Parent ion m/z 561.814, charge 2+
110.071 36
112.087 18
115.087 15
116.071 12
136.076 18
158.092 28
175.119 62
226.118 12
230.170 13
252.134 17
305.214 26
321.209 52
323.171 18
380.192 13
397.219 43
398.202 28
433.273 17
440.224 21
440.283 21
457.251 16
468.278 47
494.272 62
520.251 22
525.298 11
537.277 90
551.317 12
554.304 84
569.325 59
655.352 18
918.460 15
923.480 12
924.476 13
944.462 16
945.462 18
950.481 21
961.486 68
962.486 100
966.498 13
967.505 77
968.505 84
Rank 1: [TMTpro]-YTPPGAGR (confidence 0.99)
Mods: a TMTpro tag on the N-terminus
Chemical formula: C44[13C]7H80N12[15N]2O14
Protein: Filamin-C (FLNC, Q14315)
Neutral mass: 1121.613 Da
Order taken from the database: P4-G7
Assigned peaks: 537.277 y6-NH3 | 554.304 y6 | 175.119 y1 | 569.325 b2 | 468.278 b1 | 158.092 y1-NH3 | 305.214 cleaved tag | 440.283 a1 | 440.224 y5-NH3 | 112.087 imm(R-NH3) | 655.352 y7 | 136.076 imm(Y) | 323.171 int PPGA | 252.134 int PPG | 457.251 y5 | 380.192 int PPGAG | 551.317 b2-H2O | 226.118 int PGA

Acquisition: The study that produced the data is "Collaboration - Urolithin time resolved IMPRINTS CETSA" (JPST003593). Origin (species): Homo sapiens. Experimental condition: strain: HEK293; material: cells; fraction: 8. Protease: trypsin. Spectra from Q Exactive, fragmentation method HCD.